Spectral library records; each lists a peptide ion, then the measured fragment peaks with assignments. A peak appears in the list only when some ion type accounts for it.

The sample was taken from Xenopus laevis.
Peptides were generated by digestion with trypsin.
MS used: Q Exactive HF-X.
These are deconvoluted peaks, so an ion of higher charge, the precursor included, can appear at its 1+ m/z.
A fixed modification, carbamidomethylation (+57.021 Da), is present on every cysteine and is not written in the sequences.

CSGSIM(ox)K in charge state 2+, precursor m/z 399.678
129.102  736 <y1-H2O>
130.086  242 <y1-NH3>
133.043  999 <a1>
147.113  425 <y1>
220.075  581 <a2>
230.150  350 <y2-CH4SO>
232.092  53 <SGS internal>
240.134  107 <GSI-H2O internal>
248.070  186 <b2>
258.145  90 <GSI internal>
276.138  69 <y2-H2O>
294.148  583 <y2>
305.091  51 <b3>
343.234  83 <y3-CH4SO>
367.679  80 <parent-CH4SO++>
374.113  153 <b4-H2O>
390.673  92 <parent-H2O++>
392.124  80 <b4>
407.233  148 <y3>
430.268  116 <y4-CH4SO>
487.199  88 <b5-H2O>
487.287  726 <y5-CH4SO>
494.264  196 <y4>
533.274  57 <y5-H2O>
551.286  551 <y5>
574.321  620 <y6-CH4SO>
638.318  480 <y6>
Estimated confidence: near certain

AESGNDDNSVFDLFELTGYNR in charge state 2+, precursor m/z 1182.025
175.119  83 <y1>
289.163  61 <y2>
509.246  367 <y4>
610.295  400 <y5>
723.378  295 <y6>
852.420  364 <y7>
999.489  366 <y8>
1112.574  366 <y9>
1227.600  284 <y10>
1374.666  999 <y11>
1473.738  222 <y12>
1560.769  118 <y13>
Estimated confidence: near certain